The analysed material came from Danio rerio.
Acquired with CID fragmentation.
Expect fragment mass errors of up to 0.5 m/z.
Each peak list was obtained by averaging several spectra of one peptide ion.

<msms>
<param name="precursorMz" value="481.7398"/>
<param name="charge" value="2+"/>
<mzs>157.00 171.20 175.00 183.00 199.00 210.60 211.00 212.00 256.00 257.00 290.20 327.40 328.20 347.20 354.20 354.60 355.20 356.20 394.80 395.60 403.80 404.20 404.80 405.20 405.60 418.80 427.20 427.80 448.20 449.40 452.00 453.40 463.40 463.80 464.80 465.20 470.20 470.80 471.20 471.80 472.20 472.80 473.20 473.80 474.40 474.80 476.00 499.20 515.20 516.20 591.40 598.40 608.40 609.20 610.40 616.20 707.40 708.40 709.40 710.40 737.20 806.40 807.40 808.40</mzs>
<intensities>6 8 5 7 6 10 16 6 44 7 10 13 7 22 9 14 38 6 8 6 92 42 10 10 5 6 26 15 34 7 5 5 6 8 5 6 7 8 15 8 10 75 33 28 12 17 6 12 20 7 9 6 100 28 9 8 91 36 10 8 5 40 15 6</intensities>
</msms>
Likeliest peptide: GVVVC[+57.0215]TGDR
Match confidence: 0.99
Other contenders: n/a
Modified residues: carbamidomethylation on C5
Elemental formula: C38H67N13O14S
Matched intensity: 58%
Order not shown by the fragments: none
Labelled peaks:
175.00	y1
256.00	b3
290.20	y2
347.20	y3
354.20	y6++
355.20	b4
356.20	b4 iso1
403.80	y7++
448.20	y4
449.40	y4 iso1
453.40	y8++
472.80	precursor-H2O++
515.20	b5
516.20	b5 iso1
598.40	b6-H2O
608.40	y5
616.20	b6
707.40	y6
708.40	y6 iso1
806.40	y7
807.40	y7 iso1